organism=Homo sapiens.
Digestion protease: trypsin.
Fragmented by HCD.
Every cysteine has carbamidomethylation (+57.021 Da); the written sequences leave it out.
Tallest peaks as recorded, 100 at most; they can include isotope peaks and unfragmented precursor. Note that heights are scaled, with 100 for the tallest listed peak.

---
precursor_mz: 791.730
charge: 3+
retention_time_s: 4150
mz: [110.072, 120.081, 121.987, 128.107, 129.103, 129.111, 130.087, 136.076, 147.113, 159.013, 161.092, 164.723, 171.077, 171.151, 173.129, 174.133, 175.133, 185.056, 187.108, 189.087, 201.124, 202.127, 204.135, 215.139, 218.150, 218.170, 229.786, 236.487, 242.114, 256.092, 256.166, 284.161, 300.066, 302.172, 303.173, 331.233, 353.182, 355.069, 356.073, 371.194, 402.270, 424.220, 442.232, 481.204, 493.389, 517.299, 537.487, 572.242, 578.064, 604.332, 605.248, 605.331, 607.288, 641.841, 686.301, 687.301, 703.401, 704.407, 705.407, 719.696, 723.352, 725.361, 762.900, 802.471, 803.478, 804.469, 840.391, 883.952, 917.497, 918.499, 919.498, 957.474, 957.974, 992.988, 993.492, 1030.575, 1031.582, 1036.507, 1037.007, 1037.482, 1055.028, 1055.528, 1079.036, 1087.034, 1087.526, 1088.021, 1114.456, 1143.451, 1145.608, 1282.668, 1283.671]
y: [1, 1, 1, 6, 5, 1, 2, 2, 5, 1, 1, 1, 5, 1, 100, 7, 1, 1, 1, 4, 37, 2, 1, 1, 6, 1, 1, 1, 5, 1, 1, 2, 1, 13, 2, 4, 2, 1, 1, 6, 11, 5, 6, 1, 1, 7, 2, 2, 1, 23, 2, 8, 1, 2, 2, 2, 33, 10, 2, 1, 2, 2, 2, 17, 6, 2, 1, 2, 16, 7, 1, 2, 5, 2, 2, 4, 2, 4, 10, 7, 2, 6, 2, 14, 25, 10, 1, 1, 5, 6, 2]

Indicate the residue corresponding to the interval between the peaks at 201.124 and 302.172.
gap=101.048; residue=threonine (T); residue mass=101.048

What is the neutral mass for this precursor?
2372.168 Da = 3 × (m/z − 1.00728).

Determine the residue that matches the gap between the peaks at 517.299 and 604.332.
Peak-to-peak difference 87.033; matches serine (S), residue mass 87.032.

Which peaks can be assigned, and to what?
y1 +K 147.11, y2 +A 218.15, y3 +L 331.23, y4 +A 402.27, y5 +D 517.30, y6 +S 604.33, y7 +V 703.40, y8 +V 802.47, y9 +D 917.50, y10 +L 1030.58, y11 +D 1145.61, y12 +H 1282.67, y12²⁺ 641.84, y16²⁺ 883.95, y17²⁺ +M(+15.99) 957.47, y18²⁺ +A 992.99, y19²⁺ +S 1036.51, y20²⁺ +T 1087.03, b2 +SI 201.12, b3 +T 302.17, y1-H2O 129.10, y1-NH3 130.09, y20-CH4SO²⁺ 1055.03, b3-H2O 284.16, b4-H2O 371.19, b5-H2O 442.23, a2 173.13, TS-CO internal 161.09, TS-H2O internal 171.08, VS internal 187.11, TS internal 189.09, IT internal 215.14, ALA internal 256.17, HDLD internal 481.20, immonium H 110.07, a2 iso1 174.13, b2 iso1 202.13, b3 iso1 303.17, y6 iso1 605.33, y7 iso1 704.41, y7 iso2 705.41, y8 iso1 803.48, y9 iso1 918.50, y9 iso2 919.50, y17²⁺ iso1 957.97, y18²⁺ iso1 993.49, y10 iso1 1031.58, y19²⁺ iso1 1037.01, y20²⁺ iso1 1087.53, y20²⁺ iso2 1088.02, y12 iso1 1283.67

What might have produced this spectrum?
#1 SITSAM(+15.99)NELQHDLDVVSDALAK (prob. 0.99)

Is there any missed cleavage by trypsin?
No.